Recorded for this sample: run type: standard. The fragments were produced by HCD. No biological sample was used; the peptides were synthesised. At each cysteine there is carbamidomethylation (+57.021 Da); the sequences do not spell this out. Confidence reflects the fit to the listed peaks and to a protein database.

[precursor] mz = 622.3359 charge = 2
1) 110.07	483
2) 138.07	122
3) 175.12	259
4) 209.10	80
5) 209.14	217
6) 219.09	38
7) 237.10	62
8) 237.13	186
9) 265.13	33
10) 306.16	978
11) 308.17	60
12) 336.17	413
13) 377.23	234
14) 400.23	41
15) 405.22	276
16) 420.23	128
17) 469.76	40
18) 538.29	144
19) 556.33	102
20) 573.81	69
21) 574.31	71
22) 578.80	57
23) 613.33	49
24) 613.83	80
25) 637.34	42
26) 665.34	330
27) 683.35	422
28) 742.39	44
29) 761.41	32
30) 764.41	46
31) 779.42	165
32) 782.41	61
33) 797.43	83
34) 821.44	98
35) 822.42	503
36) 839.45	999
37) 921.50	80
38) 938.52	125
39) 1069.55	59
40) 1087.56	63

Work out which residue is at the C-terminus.
Residue: arginine (R).

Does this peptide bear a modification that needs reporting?
No, none.

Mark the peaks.
y(1) +R 175.12 | y(5) 556.33 | y(7) +GE 742.39 | y(8) +P 839.45 | y(8)^2 420.23 | y(9) +V 938.52 | y(9)^2 469.76 | y(10)^2 +H 538.29 | y(11)^2 +A 573.81 | b(3) +PAH 306.16 | b(4) +V 405.22 | b(11) 1069.55 | y(8)-H2O 821.44 | y(8)-NH3 822.42 | y(9)-NH3 921.50 | a(4) 377.23 | parent-H2O^2 613.33 | parent-NH3^2 613.83 | int AH 209.10 | int HV-CO 209.14 | int HV 237.13 | int AHV 308.17 | H immonium 110.07 | y(11)^2 M+1 574.31

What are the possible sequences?
PAHVPGEAGPRR
Estimated probability: 99%

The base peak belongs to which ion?
m/z 839.45, ion y(8), the last 8 residues (PGEAGPRR), charge 1+.

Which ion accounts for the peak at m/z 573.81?
The signal at m/z 573.81 corresponds to y(11)^2, namely the last 11 residues (AHVPGEAGPRR), charge 2+.

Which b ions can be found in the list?
b3, b4 and b11.

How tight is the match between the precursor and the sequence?
With a calculated m/z of 622.3364, the error comes to -0.7 ppm.